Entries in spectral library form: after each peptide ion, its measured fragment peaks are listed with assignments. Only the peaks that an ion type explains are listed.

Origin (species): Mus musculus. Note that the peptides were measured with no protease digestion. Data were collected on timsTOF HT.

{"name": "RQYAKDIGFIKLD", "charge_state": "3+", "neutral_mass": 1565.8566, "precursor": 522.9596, "peaks": [[372.692, 329, "b6-H2O++"], [375.225, 255, "y3"], [381.699, 460, "b6++"], [433.207, 84, "DIGF internal"], [438.240, 211, "b7++"], [448.231, 406, "b3"], [488.309, 173, "y4"], [491.273, 315, "a4"], [517.286, 211, "precursor-NH3+++"], [519.268, 999, "b4"], [540.284, 352, "b9++"], [596.830, 140, "b10++"], [635.375, 153, "y5"], [647.365, 543, "b5"], [660.877, 319, "b11++"], [674.391, 116, "y6-H2O"], [692.403, 812, "y6"], [762.394, 534, "b6"]]}
ID confidence: 99%

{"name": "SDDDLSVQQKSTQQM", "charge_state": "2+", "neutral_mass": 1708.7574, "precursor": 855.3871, "peaks": [[203.063, 143, "b2"], [260.106, 380, "y2-H2O"], [278.114, 601, "y2"], [388.164, 151, "y3-H2O"], [433.120, 588, "b4"], [507.226, 273, "y4"], [528.190, 160, "b5-H2O"], [546.207, 999, "b5"], [615.225, 306, "b6-H2O"], [633.237, 362, "b6"], [714.292, 228, "b7-H2O"], [722.351, 555, "y6"], [771.860, 263, "b14-H2O++"], [846.876, 697, "precursor-NH3++"], [850.414, 166, "y7"], [860.363, 273, "b8"], [978.469, 905, "y8"], [1077.535, 370, "y9"], [1164.564, 602, "y10"]]}
ID confidence: 99%